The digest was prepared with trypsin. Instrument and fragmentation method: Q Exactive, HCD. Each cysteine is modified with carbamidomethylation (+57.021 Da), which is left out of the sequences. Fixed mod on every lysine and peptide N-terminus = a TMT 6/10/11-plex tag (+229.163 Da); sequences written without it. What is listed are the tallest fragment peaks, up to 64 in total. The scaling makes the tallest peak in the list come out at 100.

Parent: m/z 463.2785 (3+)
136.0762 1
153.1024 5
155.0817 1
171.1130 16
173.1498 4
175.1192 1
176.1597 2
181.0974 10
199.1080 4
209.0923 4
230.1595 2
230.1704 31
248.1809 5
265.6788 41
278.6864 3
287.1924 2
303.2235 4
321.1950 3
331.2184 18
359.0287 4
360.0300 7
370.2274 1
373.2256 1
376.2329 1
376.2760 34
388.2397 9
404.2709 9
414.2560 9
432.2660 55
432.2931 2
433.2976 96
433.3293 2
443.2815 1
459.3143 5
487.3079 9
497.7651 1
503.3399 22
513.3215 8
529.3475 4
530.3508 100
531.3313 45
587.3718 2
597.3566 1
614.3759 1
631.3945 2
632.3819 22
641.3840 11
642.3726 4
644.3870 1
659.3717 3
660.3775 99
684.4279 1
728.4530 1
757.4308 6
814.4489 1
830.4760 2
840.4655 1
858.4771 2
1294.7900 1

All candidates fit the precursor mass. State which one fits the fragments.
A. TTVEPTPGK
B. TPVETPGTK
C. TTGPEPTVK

A, TTVEPTPGK.

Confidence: confident, 99%
Peak identities: 376.2760 (y_1) | 433.2976 (y_2) | 530.3508 (y_3) | 265.6788 (y_3²⁺) | 631.3945 (y_4) | 728.4530 (y_5) | 331.2184 (b_1) | 432.2660 (b_2) | 531.3313 (b_3) | 660.3775 (b_4) | 757.4308 (b_5) | 858.4771 (b_6) | 614.3759 (y_4-NH3) | 414.2560 (b_2-H2O) | 513.3215 (b_3-H2O) | 642.3726 (b_4-H2O) | 840.4655 (b_6-H2O) | 303.2235 (a_1) | 404.2709 (a_2) | 503.3399 (a_3) | 632.3819 (a_4) | 155.0817 (int. PG) | 171.1130 (int. PT-CO) | 181.0974 (int. PT-H2O) | 199.1080 (int. PT) | 230.1704 (tag ion)